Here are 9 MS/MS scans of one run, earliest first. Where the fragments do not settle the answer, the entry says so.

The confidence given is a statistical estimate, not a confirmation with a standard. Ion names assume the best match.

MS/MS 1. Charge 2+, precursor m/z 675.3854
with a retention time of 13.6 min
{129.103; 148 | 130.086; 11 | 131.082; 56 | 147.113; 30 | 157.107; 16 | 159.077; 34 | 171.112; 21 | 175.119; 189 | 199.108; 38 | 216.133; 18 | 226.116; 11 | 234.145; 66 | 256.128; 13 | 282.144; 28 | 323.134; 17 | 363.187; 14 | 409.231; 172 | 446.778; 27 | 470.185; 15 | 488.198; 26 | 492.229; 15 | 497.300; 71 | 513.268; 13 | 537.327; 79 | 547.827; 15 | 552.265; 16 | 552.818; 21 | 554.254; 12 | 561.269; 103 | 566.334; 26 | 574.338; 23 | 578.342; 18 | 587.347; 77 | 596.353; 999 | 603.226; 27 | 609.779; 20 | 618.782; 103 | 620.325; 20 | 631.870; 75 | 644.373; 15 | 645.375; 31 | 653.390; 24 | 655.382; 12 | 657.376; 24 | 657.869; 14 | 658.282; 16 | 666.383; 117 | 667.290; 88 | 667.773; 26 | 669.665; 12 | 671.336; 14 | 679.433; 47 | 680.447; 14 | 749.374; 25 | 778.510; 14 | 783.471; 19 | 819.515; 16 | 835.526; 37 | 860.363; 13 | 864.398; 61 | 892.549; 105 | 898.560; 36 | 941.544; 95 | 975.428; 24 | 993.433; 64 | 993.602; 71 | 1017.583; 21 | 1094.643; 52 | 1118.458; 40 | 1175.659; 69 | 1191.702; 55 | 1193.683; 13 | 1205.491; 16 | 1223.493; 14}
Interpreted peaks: {"175.119": "y1", "409.231": "y3", "537.327": "y4", "679.433": "y5", "778.510": "y6", "835.526": "y7", "892.549": "y8", "446.778": "y8²⁺", "993.602": "y9", "497.300": "y9²⁺", "1094.643": "y10", "547.827": "y10²⁺", "1191.702": "y11", "596.353": "y11²⁺", "631.870": "y12²⁺", "159.077": "b2", "256.128": "b3", "671.336": "b8", "941.544": "b10", "1175.659": "b12", "157.107": "y1-H2O", "587.347": "y11-H2O²⁺", "554.254": "b7-H2O", "131.082": "a2", "666.383": "prec-H2O²⁺", "171.112": "internal-PT-CO", "199.108": "internal-PT", "513.268": "internal-PTTGGV"}
Candidates, best first:
1. SAPTTGGVK[Methyl]KPHR (0.90)
Mods: methylation on K9
Molecular formula: C58H100N20O17
Monoisotopic mass: 1348.7575 Da
Precursor error: -1.0 ppm
Backbone bonds with an ion: 11 of 12
Precursor neutral mass: 1348.756 Da

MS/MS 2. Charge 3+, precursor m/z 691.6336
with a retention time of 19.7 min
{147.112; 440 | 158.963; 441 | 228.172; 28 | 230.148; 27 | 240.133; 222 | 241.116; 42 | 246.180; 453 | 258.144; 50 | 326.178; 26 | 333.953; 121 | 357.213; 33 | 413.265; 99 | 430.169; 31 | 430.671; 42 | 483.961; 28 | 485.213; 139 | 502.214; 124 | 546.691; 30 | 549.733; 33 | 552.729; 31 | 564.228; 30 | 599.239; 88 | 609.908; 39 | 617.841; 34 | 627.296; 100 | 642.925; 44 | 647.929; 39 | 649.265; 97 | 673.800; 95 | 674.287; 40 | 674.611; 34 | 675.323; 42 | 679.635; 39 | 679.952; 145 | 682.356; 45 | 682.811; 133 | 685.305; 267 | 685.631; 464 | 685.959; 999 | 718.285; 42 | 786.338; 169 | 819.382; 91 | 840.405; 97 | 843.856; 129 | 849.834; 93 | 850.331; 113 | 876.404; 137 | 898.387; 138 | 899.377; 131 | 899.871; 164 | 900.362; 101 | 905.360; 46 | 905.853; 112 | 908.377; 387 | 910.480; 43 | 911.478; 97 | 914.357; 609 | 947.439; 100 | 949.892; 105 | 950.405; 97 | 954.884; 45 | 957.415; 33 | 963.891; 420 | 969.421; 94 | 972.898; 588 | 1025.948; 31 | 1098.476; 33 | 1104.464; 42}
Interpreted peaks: no assignments
Candidates, best first: no reliable match
Precursor neutral mass: 2071.879 Da

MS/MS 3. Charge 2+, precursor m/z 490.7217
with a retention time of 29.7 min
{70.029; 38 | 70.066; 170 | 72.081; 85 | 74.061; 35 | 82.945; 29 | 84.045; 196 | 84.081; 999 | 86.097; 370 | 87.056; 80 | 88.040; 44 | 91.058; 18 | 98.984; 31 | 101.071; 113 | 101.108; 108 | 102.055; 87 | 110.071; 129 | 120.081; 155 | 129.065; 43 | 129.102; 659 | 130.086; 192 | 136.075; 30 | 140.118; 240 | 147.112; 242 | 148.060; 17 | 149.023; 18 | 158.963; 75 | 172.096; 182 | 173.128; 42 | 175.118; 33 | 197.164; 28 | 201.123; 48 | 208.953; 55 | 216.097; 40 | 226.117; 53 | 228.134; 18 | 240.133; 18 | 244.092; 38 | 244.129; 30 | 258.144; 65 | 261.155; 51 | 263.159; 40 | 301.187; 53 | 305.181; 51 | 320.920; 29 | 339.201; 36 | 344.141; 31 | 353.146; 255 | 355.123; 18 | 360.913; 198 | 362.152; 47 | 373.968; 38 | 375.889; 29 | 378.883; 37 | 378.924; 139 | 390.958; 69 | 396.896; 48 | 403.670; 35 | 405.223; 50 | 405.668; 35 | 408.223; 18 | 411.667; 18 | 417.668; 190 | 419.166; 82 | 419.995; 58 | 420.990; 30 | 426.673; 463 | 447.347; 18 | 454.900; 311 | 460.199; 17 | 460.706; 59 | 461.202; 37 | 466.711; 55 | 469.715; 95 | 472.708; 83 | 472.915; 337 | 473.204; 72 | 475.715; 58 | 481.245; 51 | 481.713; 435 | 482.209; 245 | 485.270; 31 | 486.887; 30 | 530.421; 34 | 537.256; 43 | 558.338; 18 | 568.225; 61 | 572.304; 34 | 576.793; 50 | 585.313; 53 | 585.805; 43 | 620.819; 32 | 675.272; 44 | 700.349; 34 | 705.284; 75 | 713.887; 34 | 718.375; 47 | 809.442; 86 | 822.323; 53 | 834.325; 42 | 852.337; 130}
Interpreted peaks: {"147.112": "y1", "201.123": "b2", "568.225": "b5", "705.284": "b6", "353.146": "b6²⁺", "834.325": "b7", "417.668": "b7²⁺", "129.102": "y1-H2O", "130.086": "y1-NH3", "258.144": "y2-H2O", "675.272": "y5-H2O", "344.141": "b6-H2O²⁺", "173.128": "a2", "481.713": "prec-H2O²⁺", "482.209": "prec-NH3²⁺", "84.045": "imm. E-H2O", "84.081": "imm. K-NH3", "86.097": "imm. L/I", "101.108": "imm. K", "102.055": "imm. E", "110.071": "imm. H"}
Candidates, best first:
1. SLSLEHEK with a calcium ion in place of two protons (+37.947 Da) (unlocalised) (0.80)
2. something else (0.20)
Precursor neutral mass: 979.429 Da

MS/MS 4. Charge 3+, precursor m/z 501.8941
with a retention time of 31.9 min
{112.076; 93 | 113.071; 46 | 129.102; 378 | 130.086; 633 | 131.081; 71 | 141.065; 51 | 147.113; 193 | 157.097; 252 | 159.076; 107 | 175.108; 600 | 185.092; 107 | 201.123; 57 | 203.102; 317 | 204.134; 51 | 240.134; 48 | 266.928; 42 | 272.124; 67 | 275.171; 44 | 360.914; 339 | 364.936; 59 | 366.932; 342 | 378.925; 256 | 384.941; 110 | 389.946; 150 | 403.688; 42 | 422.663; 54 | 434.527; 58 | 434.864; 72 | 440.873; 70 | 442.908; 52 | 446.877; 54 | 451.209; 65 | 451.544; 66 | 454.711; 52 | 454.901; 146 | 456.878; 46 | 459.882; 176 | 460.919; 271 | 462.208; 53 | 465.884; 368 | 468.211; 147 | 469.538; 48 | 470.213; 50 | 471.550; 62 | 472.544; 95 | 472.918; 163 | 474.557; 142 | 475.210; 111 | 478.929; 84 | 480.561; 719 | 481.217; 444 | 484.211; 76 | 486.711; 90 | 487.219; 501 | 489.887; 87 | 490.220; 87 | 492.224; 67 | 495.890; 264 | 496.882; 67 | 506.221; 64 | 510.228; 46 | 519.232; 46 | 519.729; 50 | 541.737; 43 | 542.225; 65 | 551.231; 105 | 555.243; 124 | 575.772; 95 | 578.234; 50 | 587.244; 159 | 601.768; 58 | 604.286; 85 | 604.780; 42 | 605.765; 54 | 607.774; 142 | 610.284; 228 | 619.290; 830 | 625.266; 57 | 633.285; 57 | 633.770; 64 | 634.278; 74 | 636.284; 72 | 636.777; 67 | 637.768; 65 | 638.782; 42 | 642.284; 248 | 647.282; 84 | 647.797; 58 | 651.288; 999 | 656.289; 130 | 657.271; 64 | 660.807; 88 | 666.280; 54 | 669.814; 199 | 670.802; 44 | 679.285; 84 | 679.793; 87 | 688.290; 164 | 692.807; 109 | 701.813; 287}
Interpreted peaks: {"147.113": "y1", "204.134": "y2", "275.171": "y3", "422.663": "y8²⁺", "486.711": "y9²⁺", "551.231": "y10²⁺", "607.774": "y11²⁺", "651.288": "y12²⁺", "434.527": "y12³⁺", "701.813": "y13²⁺", "468.211": "y13³⁺", "203.102": "b2", "506.221": "b9²⁺", "541.737": "b10²⁺", "679.285": "b13²⁺", "129.102": "y1-H2O", "130.086": "y1-NH3", "454.711": "y9-CH4SO²⁺", "519.232": "y10-CH4SO²⁺", "542.225": "y10-H2O²⁺", "575.772": "y11-CH4SO²⁺", "619.290": "y12-CH4SO²⁺", "642.284": "y12-H2O²⁺", "669.814": "y13-CH4SO²⁺", "692.807": "y13-H2O²⁺", "185.092": "b2-H2O", "272.124": "b3-H2O", "175.108": "a2", "480.561": "prec-CH4SO³⁺", "495.890": "prec-H2O³⁺", "434.864": "y12³⁺ isotope", "519.729": "y10-CH4SO²⁺ isotope", "679.793": "b13²⁺ isotope"}
Candidates, best first:
1. TTSLEKPSEAM[Oxidation]AGK with a calcium ion in place of two protons (+37.947 Da); the site is not settled (0.90)
Precursor neutral mass: 1502.660 Da

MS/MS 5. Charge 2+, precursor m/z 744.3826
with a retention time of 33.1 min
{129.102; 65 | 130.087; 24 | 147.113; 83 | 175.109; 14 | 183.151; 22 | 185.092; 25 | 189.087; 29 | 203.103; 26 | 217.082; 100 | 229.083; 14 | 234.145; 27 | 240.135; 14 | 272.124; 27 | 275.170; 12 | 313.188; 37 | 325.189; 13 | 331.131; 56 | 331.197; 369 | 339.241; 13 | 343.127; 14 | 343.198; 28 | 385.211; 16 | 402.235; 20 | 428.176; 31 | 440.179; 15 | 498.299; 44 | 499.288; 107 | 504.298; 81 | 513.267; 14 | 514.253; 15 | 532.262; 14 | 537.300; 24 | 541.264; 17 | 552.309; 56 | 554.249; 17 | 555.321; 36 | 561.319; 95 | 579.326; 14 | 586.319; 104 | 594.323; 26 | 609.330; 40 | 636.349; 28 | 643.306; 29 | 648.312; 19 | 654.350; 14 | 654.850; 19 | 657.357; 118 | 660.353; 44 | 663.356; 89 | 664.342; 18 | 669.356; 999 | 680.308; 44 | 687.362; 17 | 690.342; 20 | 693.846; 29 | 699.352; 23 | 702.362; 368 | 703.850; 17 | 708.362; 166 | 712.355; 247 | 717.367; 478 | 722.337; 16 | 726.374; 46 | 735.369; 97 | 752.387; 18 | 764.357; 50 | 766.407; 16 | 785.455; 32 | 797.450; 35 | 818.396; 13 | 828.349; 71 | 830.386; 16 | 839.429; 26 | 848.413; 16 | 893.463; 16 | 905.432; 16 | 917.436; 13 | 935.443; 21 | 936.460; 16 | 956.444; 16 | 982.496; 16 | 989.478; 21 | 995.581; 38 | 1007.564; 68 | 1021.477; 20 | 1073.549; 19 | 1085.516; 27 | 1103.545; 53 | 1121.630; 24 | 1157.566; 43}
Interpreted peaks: {"147.113": "y1", "234.145": "y2", "331.197": "y3", "402.235": "y4", "499.288": "y5", "586.319": "y6", "657.357": "y7", "579.326": "y10²⁺", "636.349": "y11²⁺", "217.082": "b2", "428.176": "b4", "541.264": "b5", "989.478": "b8", "1157.566": "b10", "129.102": "y1-H2O", "130.087": "y1-NH3", "313.188": "y3-H2O", "385.211": "y4-NH3", "189.087": "a2", "513.267": "a5", "325.189": "internal-NPI"}
Candidates, best first:
1. SENPIK[Hex]ASPAPSK (0.85)
2. something else (0.15)
Mods: a hexose on K6
Molecular formula: C63H106N16O25
Monoisotopic mass: 1486.7515 Da
Precursor error: -0.6 ppm
Backbone bonds with an ion: 11 of 12
Precursor neutral mass: 1486.751 Da

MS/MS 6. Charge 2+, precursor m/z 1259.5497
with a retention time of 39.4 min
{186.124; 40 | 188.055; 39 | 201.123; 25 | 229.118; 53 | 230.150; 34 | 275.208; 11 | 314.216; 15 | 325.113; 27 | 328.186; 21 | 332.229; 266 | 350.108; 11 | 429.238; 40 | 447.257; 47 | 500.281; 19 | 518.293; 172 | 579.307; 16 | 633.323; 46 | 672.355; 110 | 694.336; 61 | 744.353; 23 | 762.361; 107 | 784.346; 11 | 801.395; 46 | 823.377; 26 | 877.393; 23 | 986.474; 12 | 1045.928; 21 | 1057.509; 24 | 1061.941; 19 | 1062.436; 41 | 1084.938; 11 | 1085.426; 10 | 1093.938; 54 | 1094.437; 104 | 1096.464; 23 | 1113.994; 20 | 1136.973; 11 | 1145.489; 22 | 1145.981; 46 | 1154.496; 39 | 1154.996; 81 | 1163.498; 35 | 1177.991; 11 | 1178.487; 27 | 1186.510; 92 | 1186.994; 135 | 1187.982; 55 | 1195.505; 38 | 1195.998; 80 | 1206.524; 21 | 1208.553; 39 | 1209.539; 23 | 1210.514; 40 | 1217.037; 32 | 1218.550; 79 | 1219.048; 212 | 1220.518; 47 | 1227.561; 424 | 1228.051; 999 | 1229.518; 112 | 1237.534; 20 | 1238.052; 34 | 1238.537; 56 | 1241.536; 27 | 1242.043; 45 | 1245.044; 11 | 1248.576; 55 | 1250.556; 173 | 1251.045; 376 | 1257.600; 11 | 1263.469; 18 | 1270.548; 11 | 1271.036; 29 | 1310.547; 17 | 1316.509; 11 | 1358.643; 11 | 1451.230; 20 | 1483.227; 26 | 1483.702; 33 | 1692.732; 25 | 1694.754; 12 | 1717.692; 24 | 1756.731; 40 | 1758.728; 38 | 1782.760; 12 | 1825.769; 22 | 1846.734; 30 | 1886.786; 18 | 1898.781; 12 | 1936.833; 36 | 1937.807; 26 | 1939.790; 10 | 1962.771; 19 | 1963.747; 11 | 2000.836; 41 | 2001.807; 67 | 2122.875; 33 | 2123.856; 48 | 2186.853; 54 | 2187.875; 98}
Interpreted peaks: {"275.208": "y2", "332.229": "y3", "447.257": "y4", "518.293": "y5", "633.323": "y6", "762.361": "y7", "877.393": "y8", "1310.547": "y12", "1717.692": "y16", "1846.734": "y17", "1145.489": "y21²⁺", "229.118": "b2", "328.186": "b3", "429.238": "b4", "672.355": "b6", "801.395": "b7", "986.474": "b9", "1057.509": "b10", "1208.553": "b11", "1756.731": "b16", "2186.853": "b20", "1093.938": "b20²⁺", "1186.510": "b22²⁺", "314.216": "y3-H2O", "500.281": "y5-H2O", "744.353": "y7-H2O", "1136.973": "y21-NH3²⁺", "1692.732": "b16-CH4SO", "2122.875": "b20-CH4SO", "1084.938": "b20-H2O²⁺", "1085.426": "b20-NH3²⁺", "1177.991": "b22-NH3²⁺", "201.123": "a2", "1250.556": "prec-H2O²⁺", "1251.045": "prec-NH3²⁺", "1094.437": "b20²⁺ isotope", "1145.981": "y21²⁺ isotope", "1178.487": "b22-NH3²⁺ isotope", "2187.875": "b20 isotope"}
Candidates, best first:
1. VEVTKDEGQAEATNM[Oxidation]DEDADGKK, carrying a sodium ion in place of a proton (+21.982 Da) at an undetermined site (0.90)
Precursor neutral mass: 2517.085 Da

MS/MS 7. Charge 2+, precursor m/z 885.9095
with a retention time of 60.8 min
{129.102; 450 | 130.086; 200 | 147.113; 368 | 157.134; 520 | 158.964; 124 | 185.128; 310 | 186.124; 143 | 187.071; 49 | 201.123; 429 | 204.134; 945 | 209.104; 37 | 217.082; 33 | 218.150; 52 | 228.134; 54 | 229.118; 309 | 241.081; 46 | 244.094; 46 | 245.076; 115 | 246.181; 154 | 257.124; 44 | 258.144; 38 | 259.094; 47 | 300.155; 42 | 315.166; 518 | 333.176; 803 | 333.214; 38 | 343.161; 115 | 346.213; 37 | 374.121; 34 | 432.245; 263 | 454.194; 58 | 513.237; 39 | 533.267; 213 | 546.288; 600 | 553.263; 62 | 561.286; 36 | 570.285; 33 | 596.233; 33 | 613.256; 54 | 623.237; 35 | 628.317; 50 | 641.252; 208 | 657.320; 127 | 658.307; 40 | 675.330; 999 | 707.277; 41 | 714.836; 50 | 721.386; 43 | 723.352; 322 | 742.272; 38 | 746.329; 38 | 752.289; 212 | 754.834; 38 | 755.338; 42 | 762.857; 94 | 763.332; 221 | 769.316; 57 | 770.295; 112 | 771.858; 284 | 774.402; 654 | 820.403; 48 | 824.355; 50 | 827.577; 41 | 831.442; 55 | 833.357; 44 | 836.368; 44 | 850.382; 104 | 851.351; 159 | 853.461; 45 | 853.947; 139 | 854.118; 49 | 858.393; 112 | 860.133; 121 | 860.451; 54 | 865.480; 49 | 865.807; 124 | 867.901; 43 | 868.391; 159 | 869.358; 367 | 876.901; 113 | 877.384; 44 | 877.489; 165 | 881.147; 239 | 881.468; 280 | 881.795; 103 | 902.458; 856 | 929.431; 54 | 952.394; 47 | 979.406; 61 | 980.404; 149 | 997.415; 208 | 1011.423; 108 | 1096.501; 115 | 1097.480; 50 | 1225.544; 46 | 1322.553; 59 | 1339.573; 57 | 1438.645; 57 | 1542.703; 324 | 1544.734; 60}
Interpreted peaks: {"147.113": "y1", "204.134": "y2", "333.176": "y3", "432.245": "y4", "546.288": "y5", "675.330": "y6", "774.402": "y7", "902.458": "y8", "714.836": "y13²⁺", "1542.703": "y14", "771.858": "y14²⁺", "836.368": "y15²⁺", "229.118": "b2", "343.161": "b3", "869.358": "b8", "997.415": "b9", "1225.544": "b11", "1339.573": "b12", "1438.645": "b13", "129.102": "y1-H2O", "130.086": "y1-NH3", "186.124": "y2-H2O", "657.320": "y6-H2O", "658.307": "y6-NH3", "762.857": "y14-H2O²⁺", "851.351": "b8-H2O", "979.406": "b9-H2O", "980.404": "b9-NH3", "1322.553": "b12-NH3", "201.123": "a2", "315.166": "a3", "876.901": "prec-H2O²⁺", "187.071": "internal-EG", "217.082": "internal-DE-CO", "228.134": "internal-QV", "244.094": "internal-EN", "245.076": "internal-DE"}
Candidates, best first:
1. VENGDEN[Ammonia-loss]KQVENVEGK (0.70)
2. something else (0.30)
Precursor neutral mass: 1769.804 Da

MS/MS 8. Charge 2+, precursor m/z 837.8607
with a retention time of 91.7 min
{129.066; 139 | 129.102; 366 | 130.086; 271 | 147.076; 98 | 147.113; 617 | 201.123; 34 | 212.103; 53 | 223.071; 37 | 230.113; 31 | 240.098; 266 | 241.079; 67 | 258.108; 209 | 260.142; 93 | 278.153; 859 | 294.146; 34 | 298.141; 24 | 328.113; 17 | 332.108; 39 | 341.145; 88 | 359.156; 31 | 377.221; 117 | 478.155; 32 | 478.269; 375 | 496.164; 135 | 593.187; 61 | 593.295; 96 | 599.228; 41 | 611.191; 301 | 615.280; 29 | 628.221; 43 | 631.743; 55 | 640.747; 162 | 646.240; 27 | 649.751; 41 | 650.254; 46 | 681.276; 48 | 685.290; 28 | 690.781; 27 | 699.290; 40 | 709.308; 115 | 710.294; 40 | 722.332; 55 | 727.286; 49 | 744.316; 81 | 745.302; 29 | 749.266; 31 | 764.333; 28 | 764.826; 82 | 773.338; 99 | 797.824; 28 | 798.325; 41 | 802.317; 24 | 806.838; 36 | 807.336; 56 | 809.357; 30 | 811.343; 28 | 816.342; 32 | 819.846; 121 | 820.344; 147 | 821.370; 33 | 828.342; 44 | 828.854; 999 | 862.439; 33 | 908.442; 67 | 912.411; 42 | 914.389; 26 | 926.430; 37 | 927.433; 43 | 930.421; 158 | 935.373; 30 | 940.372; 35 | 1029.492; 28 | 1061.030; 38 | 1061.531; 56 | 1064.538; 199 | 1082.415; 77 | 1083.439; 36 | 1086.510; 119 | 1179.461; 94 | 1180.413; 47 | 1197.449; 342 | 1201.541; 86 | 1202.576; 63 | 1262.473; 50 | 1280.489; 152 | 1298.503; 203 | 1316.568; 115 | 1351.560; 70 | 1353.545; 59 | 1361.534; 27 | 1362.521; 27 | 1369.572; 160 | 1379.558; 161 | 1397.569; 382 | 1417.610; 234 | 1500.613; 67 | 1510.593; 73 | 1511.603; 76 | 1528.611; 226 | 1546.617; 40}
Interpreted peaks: {"147.113": "y1", "278.153": "y2", "377.221": "y3", "478.269": "y4", "593.295": "y5", "744.316": "y6", "930.421": "y8", "1029.492": "y9", "1086.510": "y10", "1201.541": "y11", "1316.568": "y12", "1417.610": "y13", "709.308": "y13²⁺", "773.338": "y14²⁺", "258.108": "b2", "359.156": "b3", "745.302": "b7", "1082.415": "b10", "1197.449": "b11", "1298.503": "b12", "1397.569": "b13", "1528.611": "b14", "129.102": "y1-H2O", "130.086": "y1-NH3", "260.142": "y2-H2O", "912.411": "y8-H2O", "764.333": "y14-H2O²⁺", "764.826": "y14-NH3²⁺", "240.098": "b2-H2O", "241.079": "b2-NH3", "341.145": "b3-H2O", "628.221": "b6-H2O", "727.286": "b7-H2O", "1180.413": "b11-NH3", "1280.489": "b12-H2O", "1379.558": "b13-H2O", "1510.593": "b14-H2O", "230.113": "a2", "1369.572": "a13", "1500.613": "a14", "828.854": "prec-H2O²⁺", "201.123": "internal-TV", "332.108": "internal-TDD", "1511.603": "b14-H2O isotope"}
Candidates, best first:
1. EQTDDGVSVEDTVMK with a sodium ion in place of a proton (+21.982 Da); the site is not settled (0.90)
Precursor neutral mass: 1673.707 Da

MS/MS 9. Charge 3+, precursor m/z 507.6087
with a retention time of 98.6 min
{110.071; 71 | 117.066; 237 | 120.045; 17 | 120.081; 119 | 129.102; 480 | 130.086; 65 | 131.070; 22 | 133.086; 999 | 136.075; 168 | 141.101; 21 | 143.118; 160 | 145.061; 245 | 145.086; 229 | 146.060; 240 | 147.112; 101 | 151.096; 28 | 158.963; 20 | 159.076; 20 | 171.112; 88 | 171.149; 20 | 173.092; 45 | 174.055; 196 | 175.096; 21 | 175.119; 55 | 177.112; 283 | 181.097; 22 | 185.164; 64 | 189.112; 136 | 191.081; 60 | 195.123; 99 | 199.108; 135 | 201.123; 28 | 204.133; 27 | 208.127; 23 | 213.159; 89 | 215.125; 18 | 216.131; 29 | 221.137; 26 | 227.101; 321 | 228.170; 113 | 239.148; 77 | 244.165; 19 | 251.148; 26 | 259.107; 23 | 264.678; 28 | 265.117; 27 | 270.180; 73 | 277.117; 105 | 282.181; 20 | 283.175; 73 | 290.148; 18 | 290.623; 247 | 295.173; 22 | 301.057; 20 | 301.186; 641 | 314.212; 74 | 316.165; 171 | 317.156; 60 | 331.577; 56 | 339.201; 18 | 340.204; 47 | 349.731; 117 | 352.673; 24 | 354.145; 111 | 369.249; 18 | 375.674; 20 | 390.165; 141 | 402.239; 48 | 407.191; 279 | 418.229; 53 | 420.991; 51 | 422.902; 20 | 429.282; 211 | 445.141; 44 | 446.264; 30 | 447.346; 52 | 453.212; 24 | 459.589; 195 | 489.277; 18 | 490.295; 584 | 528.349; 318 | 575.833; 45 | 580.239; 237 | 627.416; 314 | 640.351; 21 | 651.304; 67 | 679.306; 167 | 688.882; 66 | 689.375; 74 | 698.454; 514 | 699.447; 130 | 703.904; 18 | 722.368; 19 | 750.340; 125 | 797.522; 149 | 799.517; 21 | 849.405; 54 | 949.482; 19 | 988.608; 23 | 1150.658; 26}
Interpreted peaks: {"147.112": "y1", "204.133": "y2", "301.186": "y3", "151.096": "y3²⁺", "429.282": "y4", "528.349": "y5", "264.678": "y5²⁺", "627.416": "y6", "314.212": "y6²⁺", "698.454": "y7", "349.731": "y7²⁺", "797.522": "y8", "1150.658": "y10", "575.833": "y10²⁺", "640.351": "y11²⁺", "688.882": "y12²⁺", "459.589": "y12³⁺", "145.061": "b2", "129.102": "y1-H2O", "130.086": "y1-NH3", "283.175": "y3-H2O", "117.066": "a2", "270.180": "internal-VAV", "369.249": "internal-VAVV", "390.165": "internal-PEY", "453.212": "internal-YW[Trp->Kynurenin]V", "580.239": "internal-PEYW[Trp->Kynurenin]", "679.306": "internal-PEYW[Trp->Kynurenin]V", "750.340": "internal-PEYW[Trp->Kynurenin]VA", "136.075": "imm. Y"}
Candidates, best first:
1. GSPEYW[Trp->Kynurenin]VAVVKPGK (0.90)
Mods: oxidation to kynurenine on W6
Molecular formula: C71H109N17O20
Monoisotopic mass: 1519.8035 Da
Precursor error: +0.5 ppm
Backbone bonds with an ion: 11 of 13
Precursor neutral mass: 1519.804 Da

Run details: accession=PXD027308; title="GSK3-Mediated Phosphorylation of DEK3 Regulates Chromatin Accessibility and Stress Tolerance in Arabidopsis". Organism of origin: Arabidopsis thaliana. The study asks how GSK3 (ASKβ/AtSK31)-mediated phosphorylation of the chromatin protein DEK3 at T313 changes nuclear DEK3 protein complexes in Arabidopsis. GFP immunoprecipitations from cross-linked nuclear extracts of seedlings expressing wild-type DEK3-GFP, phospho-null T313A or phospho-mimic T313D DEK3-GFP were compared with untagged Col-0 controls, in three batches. Sample details: material: seedling nuclei; time: 10 days old; genotype: DEK3-GFP wild type; treatment: GFP immunoprecipitation; extract: anti-GFP pull-down of cross-linked nuclear extract. The enzyme used for digestion was trypsin. Acquisition details: instrument Q Exactive, fragmentation HCD.